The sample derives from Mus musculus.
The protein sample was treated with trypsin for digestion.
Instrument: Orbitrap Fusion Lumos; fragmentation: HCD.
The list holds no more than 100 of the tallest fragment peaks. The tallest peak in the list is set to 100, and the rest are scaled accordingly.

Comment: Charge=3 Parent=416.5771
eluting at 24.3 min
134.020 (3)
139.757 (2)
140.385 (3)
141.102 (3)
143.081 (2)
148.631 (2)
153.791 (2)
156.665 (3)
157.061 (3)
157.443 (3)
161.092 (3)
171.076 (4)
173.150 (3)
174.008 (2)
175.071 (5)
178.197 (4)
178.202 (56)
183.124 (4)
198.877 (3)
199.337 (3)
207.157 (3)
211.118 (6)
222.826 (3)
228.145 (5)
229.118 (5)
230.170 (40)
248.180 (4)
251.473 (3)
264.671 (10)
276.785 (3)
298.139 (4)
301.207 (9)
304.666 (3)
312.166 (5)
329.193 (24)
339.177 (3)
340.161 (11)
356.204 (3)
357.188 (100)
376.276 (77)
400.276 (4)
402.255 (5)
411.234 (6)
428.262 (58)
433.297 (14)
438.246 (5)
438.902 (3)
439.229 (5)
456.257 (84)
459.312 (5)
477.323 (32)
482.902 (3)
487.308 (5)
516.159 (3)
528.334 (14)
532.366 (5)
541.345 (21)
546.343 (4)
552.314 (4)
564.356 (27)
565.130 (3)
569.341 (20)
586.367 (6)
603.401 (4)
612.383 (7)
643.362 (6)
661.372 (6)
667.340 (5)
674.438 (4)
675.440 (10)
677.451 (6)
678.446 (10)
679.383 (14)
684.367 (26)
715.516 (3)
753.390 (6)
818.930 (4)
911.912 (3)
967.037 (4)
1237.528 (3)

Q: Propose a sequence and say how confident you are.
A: RAEVLDSTK(+229.16) 0.99

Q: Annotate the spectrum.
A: 211.118 is b2-NH3, 228.145 is b2, 229.118 is internal-EV, 230.170 is whole tag, 329.193 is a3, 339.177 is b3-H2O, 340.161 is b3-NH3, 357.188 is b3, 376.276 is y1, 428.262 is a4, 438.246 is b4-H2O, 439.229 is b4-NH3, 456.257 is b4, 459.312 is y2-H2O, 477.323 is y2, 541.345 is a5, 546.343 is y3-H2O, 552.314 is b5-NH3, 564.356 is y3, 569.341 is b5, 661.372 is y4-H2O, 667.340 is b6-NH3, 679.383 is y4, 684.367 is b6, 753.390 is b7-H2O

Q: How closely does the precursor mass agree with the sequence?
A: Calculated m/z 416.5767 implies an error of +0.9 ppm.

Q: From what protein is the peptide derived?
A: Cytochrome b-c1 complex subunit Rieske, mitochondrial (Uqcrfs1, Q9CR68), residues 93 to 101.

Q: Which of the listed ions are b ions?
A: b2, b3, b4, b5 and b6.